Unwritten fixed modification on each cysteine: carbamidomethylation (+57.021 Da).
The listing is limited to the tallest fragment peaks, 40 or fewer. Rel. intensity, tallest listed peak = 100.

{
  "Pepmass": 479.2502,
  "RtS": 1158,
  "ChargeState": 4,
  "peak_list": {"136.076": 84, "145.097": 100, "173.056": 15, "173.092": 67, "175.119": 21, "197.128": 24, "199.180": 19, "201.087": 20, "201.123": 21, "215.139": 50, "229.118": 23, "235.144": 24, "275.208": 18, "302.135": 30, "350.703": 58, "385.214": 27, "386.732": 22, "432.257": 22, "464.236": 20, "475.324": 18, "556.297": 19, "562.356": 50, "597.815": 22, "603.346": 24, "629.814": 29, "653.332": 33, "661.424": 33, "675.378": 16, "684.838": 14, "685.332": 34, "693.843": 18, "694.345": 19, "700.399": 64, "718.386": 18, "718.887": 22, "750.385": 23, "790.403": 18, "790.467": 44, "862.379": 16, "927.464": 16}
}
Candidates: not identified

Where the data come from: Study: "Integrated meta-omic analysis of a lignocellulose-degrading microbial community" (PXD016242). Sample details: organism: SEM1b microbial consortium (Ruminiclostridium thermocellum, Coprothermobacter proteolyticus, Methanothermobacter thermautotrophicus and others); material: cells from culture; medium: spruce cellulose medium; time: 23 h. Digestion of the proteins employed trypsin. Mass spectrometer: Q Exactive. Fragmentation method: HCD.